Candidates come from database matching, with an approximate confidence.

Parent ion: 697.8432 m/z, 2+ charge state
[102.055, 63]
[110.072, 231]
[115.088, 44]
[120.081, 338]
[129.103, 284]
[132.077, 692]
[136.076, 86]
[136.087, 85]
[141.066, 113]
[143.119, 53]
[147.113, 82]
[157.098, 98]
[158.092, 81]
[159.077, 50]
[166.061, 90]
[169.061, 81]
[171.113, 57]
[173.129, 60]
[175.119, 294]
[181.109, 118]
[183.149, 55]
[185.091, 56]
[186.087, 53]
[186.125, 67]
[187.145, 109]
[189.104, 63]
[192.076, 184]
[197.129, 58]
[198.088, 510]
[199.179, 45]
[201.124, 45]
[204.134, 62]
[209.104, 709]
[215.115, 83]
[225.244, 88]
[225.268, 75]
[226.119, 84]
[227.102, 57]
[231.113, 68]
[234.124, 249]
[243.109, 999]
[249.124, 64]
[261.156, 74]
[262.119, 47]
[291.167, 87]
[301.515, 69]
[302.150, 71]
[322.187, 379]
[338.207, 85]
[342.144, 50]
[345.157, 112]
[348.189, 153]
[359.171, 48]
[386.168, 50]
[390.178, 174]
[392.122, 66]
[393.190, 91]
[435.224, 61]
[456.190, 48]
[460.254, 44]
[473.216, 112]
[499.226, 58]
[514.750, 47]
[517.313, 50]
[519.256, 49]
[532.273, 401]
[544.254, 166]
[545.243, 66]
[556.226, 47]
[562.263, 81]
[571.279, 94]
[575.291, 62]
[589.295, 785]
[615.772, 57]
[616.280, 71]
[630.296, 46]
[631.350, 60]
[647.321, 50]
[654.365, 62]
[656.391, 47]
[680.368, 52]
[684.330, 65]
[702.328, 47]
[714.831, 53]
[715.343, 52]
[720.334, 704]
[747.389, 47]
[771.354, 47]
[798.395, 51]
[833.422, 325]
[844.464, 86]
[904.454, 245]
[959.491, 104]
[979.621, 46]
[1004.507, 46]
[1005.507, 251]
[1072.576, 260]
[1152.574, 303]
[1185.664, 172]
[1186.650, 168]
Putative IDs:
1. (cam)-GQFTAIMGPSGSGK | 70%
2. other | 30%
Ions assigned: 120.08 -> immonium F | 129.10 -> y1-H2O | 147.11 -> y1 | 157.10 -> int PS-CO | 185.09 -> int PS | 186.13 -> y2-H2O | 204.13 -> y2 | 215.12 -> a2 | 231.11 -> int FT-H2O | 243.11 -> b2 | 249.12 -> int FT | 291.17 -> y3 | 348.19 -> y4 | 386.17 -> int PSGSG | 390.18 -> b3 | 435.22 -> y5 | 473.22 -> b4-H2O | 532.27 -> y6 | 544.25 -> b5-H2O | 562.26 -> b5 | 571.28 -> y7-H2O | 589.30 -> y7 | 702.33 -> y8-H2O | 720.33 -> y8 | 833.42 -> y9 | 904.45 -> y10 | 1005.51 -> y11 | 1152.57 -> y12

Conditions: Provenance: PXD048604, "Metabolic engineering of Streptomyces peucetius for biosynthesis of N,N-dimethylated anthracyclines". Sample species: Streptomyces peucetius subsp. caesius. Digestion: trypsin. Fragmentation was carried out by HCD, with Q Exactive HF as the instrument.